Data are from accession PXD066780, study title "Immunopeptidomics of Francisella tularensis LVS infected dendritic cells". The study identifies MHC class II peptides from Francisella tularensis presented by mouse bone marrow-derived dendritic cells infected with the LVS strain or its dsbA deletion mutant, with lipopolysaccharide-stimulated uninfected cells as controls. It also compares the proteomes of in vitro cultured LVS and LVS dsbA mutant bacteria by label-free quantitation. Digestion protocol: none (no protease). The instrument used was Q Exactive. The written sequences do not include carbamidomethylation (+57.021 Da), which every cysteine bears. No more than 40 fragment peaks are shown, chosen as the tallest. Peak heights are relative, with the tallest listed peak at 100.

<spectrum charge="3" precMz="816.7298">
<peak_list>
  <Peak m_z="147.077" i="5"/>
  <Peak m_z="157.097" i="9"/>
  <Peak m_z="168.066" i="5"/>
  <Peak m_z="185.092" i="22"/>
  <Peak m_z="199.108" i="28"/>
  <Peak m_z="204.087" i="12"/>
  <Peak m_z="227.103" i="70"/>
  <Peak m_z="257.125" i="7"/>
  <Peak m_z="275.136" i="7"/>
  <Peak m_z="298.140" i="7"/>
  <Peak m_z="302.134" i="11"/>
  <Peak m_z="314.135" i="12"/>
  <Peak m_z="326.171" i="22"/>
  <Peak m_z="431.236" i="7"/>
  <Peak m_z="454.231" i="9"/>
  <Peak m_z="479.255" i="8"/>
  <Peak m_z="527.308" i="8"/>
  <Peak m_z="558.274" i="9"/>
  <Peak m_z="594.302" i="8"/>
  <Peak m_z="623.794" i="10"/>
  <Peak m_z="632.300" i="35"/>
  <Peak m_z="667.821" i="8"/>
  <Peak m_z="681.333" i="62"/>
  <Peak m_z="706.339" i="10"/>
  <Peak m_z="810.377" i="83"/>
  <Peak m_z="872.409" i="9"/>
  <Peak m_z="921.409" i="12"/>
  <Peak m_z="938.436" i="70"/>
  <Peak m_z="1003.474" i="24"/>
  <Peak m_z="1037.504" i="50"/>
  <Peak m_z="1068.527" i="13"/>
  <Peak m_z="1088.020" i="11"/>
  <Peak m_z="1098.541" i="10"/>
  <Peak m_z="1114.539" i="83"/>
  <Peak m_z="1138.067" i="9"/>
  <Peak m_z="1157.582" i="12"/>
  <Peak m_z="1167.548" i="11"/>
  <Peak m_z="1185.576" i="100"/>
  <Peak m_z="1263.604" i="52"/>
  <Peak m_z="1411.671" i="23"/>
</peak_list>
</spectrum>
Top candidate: SPESLSRDLEAPEVQESYRQQ
Confidence: very strong
Also possible: none
Modifications: none
Formula: C102H162N30O40
Calculated monoisotopic mass: 2447.1565 Da
Cleavages seen: 13 of 20
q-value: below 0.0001
Taxon: Mus musculus
Measured neutral mass: 2447.168 Da
Assignments: 147.077 y1 | 275.136 y2 | 431.236 y3 | 594.302 y4 | 681.333 y5 | 810.377 y6 | 938.436 y7 | 1037.504 y8 | 1263.604 y10 | 632.300 y10^2 | 667.821 y11^2 | 185.092 b2 | 314.135 b3 | 872.409 b8 | 1114.539 b10 | 1185.576 b11 | 1411.671 b13 | 706.339 b13^2 | 257.125 y2-18 | 921.409 y7-17 | 623.794 y10-17^2 | 157.097 a2 | 1157.582 a11 | 199.108 internal PE-28 | 227.103 internal PE | 298.140 internal EAP | 326.171 internal PEV | 454.231 internal PEVQ